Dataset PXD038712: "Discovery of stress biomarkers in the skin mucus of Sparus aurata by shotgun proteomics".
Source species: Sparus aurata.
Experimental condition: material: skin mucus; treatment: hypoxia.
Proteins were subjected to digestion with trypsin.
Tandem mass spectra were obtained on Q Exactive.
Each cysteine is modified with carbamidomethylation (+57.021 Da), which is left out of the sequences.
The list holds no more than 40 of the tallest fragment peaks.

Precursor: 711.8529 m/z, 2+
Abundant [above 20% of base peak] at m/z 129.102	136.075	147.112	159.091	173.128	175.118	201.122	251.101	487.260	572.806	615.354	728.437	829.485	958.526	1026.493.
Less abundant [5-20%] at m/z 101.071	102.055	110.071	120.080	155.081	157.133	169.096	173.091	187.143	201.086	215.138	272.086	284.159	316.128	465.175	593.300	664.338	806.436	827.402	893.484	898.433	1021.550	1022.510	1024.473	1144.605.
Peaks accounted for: 102.055: imm(E), 136.075: imm(Y), 159.091: imm(W), 169.096: PA internal, 175.118: y(1), 187.143: TL-CO internal, 215.138: TL internal, 251.101: a(2), 316.128: WE internal, 465.175: b(3), 487.260: y(5), 572.806: y(10)^2, 615.354: y(6), 728.437: y(7), 829.485: y(8), 958.526: y(9), 1144.605: y(10)
Suggested sequence: DYWETLKPASGR, very high, 99%
Modified residues: none
Monoisotopic mass: 1421.6939 Da
Mass error: -1.9 ppm
Explained intensity: 56%
Bond coverage: 7 of 11
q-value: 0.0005
Neutral mass: 1421.691 Da
Residues the ladder does not order: D1-Y2, P8-G11